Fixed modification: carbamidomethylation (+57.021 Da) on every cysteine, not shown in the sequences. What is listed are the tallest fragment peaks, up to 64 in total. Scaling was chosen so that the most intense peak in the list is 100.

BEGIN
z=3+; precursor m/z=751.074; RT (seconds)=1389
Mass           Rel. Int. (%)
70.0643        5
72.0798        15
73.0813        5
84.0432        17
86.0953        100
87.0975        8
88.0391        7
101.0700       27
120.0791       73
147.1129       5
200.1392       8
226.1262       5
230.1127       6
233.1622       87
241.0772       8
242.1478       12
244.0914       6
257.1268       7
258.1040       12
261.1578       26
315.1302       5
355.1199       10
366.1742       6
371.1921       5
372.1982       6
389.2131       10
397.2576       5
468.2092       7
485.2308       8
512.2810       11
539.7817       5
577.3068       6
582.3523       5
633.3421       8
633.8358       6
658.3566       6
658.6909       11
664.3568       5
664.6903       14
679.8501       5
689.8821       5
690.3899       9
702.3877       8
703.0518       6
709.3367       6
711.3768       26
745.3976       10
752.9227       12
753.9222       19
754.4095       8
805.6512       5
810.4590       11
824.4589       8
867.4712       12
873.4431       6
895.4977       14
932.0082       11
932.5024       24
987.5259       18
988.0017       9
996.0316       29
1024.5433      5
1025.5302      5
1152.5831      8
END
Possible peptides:
1. FLQENIQLLQEALAQDLHK (99%)
Mods: none | Monoisotopic mass: 2250.2008 Da | Measured neutral mass: 2250.200 Da | Stretches of unproven order: F1-L2, A14-Q15, L17-H18
Annotated peaks:
86.0953  immonium L/I
233.1622  a(2)
120.0791  immonium F
996.0316  y(17)^2
101.0700  immonium Q
261.1578  b(2)
711.3768  y(6)
932.5024  y(16)^2 isotope
753.9222  y(13)^2
987.5259  y(17)-NH3^2
84.0432  immonium E-H2O
895.4977  y(8)
867.4712  y(15)^2
242.1478  LQ internal
932.0082  y(16)^2
512.2810  y(4)
810.4590  y(14)^2
389.2131  b(3)
745.3976  b(6)
485.2308  LQEN internal
1152.5831  y(10)
633.3421  y(11)^2
824.4589  y(7)
87.0975  immonium L/I isotope
88.0391  immonium D
366.1742  DLH internal
873.4431  b(7)
372.1982  b(3)-NH3
244.0914  EN internal
315.1302  AQD internal
664.3568  y(17)^3
397.2576  y(3)
147.1129  y(1)
1024.5433  y(9)
371.1921  LQE internal
689.8821  y(12)^2

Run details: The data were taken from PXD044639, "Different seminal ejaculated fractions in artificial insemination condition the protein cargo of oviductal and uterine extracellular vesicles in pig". The biological material was derived from Sus scrofa domesticus. Sows were inseminated with one of three cumulative boar ejaculate fractions (F1 sperm-rich fraction; F2 F1 plus intermediate fraction; F3 F2 plus post-sperm-rich fraction) or left non-inseminated as controls, with five sows per group. Six days later, extracellular vesicles were isolated from oviductal and uterine flushings and their protein cargo was profiled. These runs appear to be oviductal samples, with the four groups coded A–D. Protease used: trypsin. Fragmentation mode: CID.